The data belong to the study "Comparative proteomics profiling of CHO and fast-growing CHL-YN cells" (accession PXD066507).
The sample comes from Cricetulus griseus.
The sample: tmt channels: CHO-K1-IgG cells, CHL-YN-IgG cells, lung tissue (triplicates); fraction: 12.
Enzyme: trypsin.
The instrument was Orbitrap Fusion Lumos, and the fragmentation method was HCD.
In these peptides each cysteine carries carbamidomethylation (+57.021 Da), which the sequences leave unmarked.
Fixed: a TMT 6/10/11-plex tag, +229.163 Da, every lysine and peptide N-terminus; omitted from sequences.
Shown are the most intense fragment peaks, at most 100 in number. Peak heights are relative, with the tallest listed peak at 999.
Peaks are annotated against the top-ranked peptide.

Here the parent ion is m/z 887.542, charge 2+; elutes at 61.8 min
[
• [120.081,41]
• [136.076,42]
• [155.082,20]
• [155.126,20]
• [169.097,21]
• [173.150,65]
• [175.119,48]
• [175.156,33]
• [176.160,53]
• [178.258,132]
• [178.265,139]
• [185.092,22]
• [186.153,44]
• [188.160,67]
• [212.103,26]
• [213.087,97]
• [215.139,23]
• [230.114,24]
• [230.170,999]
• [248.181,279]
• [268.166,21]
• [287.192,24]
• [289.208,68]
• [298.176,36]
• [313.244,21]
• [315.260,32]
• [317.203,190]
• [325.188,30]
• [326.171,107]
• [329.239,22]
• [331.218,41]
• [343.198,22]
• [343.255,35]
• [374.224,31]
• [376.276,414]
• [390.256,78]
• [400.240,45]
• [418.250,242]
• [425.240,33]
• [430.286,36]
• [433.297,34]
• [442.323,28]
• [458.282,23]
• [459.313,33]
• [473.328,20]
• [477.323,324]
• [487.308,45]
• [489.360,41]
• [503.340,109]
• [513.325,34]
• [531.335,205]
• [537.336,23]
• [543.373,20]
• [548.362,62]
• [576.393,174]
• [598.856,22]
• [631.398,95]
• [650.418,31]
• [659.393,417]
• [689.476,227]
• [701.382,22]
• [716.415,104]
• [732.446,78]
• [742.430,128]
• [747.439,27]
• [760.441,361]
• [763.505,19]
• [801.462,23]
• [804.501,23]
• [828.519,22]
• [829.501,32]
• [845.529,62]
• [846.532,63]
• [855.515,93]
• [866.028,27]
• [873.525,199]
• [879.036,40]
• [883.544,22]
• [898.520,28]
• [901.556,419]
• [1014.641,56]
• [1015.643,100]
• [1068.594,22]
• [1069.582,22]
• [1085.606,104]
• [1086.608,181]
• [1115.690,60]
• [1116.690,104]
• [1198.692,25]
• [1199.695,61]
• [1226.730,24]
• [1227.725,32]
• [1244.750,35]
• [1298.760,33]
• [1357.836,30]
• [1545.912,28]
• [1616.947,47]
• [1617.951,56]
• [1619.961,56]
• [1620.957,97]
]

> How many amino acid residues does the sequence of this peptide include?
12 residues long.

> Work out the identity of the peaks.
internal PD-CO = 185.09 | internal QT-H2O = 212.10 | internal PD = 213.09 | internal TL = 215.14 | internal QT = 230.11 | cleaved tag = 230.17 | a1 = 289.21 | b1 = 317.20 | internal TLQ-H2O = 325.19 | internal LPD = 326.17 | internal TLQ = 343.20 | y1 = 376.28 | a2 = 390.26 | b2-H2O = 400.24 | b2 = 418.25 | internal PDIV = 425.24 | y2-H2O = 459.31 | y2 = 477.32 | a3 = 503.34 | b3-H2O = 513.33 | b3 = 531.34 | y3 = 576.39 | a4 = 631.40 | b4 = 659.39 | y4 = 689.48 | a5 = 732.45 | b5-H2O = 742.43 | b5 = 760.44 | y5 = 804.50 | a6 = 845.53 | a6 iso1 = 846.53 | b6-H2O = 855.52 | b6 = 873.53 | y6-H2O = 883.54 | y6 = 901.56 | y7 = 1014.64 | b8 = 1085.61 | y8 = 1115.69 | b9 = 1198.69 | y9-NH3 = 1226.73 | y9-NH3 iso1 = 1227.73

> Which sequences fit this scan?
STLQTLPDIVTK
Posterior probability: 0.99

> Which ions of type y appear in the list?
y1, y2, y3, y4, y5, y6, y7 and y8.